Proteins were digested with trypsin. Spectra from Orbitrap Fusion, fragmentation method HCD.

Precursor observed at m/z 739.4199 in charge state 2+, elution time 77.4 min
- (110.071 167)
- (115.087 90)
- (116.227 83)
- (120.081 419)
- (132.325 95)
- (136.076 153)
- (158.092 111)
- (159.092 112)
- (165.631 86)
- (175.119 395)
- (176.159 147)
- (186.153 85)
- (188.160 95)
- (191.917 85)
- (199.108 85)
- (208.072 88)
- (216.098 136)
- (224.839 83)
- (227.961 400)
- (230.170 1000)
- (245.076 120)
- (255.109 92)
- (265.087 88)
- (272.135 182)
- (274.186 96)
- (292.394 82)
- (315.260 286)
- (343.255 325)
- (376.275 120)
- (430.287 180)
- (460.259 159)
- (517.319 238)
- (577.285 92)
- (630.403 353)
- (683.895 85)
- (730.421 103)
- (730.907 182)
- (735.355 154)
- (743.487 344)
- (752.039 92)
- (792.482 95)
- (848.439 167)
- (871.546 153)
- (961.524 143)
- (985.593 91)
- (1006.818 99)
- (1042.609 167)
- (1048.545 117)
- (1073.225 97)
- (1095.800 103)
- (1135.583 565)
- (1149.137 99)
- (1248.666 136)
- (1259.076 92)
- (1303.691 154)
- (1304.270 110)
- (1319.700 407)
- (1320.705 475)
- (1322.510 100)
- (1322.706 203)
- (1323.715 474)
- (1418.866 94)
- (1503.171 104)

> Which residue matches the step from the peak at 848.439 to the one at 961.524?
The observed gap, 113.085, agrees with the residue mass of leucine or isoleucine (L/I), 113.084.

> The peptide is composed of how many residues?
Residues: 11.

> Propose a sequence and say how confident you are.
[TMT6plex]-LSSLLQNGFNR (0.99)

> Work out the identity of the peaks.
120.081: imm F, 158.092: y1-NH3, 175.119: y1, 230.170: cleaved tag, 272.135: y2-NH3, 315.260: a1, 343.255: b1, 430.287: b2, 517.319: b3, 630.403: b4, 730.421: precursor-H2O++, 730.907: precursor-NH3++, 735.355: y6, 743.487: b5, 848.439: y7, 871.546: b6, 961.524: y8, 985.593: b7, 1042.609: b8, 1135.583: y10

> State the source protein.
E3 ubiquitin-protein ligase listerin (Ltn1, Q9VW09), residues 355 to 365.